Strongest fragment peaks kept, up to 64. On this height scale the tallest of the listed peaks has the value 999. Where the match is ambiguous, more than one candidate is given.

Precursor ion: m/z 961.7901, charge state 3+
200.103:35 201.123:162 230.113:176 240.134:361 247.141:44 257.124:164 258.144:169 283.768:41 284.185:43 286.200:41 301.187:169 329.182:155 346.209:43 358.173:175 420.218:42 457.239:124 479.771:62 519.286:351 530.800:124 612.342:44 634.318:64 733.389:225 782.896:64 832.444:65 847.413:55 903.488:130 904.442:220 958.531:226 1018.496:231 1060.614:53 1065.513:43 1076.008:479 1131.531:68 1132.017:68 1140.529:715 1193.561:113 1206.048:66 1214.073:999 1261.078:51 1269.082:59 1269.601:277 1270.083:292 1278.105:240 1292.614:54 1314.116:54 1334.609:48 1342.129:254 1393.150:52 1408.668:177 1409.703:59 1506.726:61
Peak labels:
420.22  y4
519.29  y5 +V
634.32  y6 +D
733.39  y7 +V
832.44  y8 +V
903.49  y9 +A
1408.67  y14
782.90  y15^2 +R
847.41  y16^2 +E
904.44  y17^2 +N
1018.50  y19^2 +DL
1140.53  y21^2 +ED
1214.07  y22^2 +F
1278.11  y23^2 +Q
1342.13  y25^2 +GA
201.12  b2 +VT
258.14  b3 +G
329.18  b4 +A
457.24  b5 +Q
1076.01  b20^2
1131.53  y21-H2O^2
1132.02  y21-NH3^2
1269.08  y23-H2O^2
1269.60  y23-NH3^2
240.13  b3-H2O
301.19  a4
200.10  internal AQ
230.11  internal TGA
257.12  internal GAQ
358.17  internal TGAQ
Suggested sequence: VTGAQFEDDLNERPMGGYAVVDVSASR (confident)
Modified residues: none
Calculated monoisotopic mass: 2882.3505 Da
Protein match: TonB dependent receptor (MXAN_6716, Q1CXP0)
Precursor neutral mass: 2882.348 Da

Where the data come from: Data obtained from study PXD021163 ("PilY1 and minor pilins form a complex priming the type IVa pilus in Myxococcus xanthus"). Sample from Myxococcus xanthus DK 1622. The sample: strain: DK1622 derivative. The proteins had been digested by trypsin. Spectra were acquired on Q Exactive.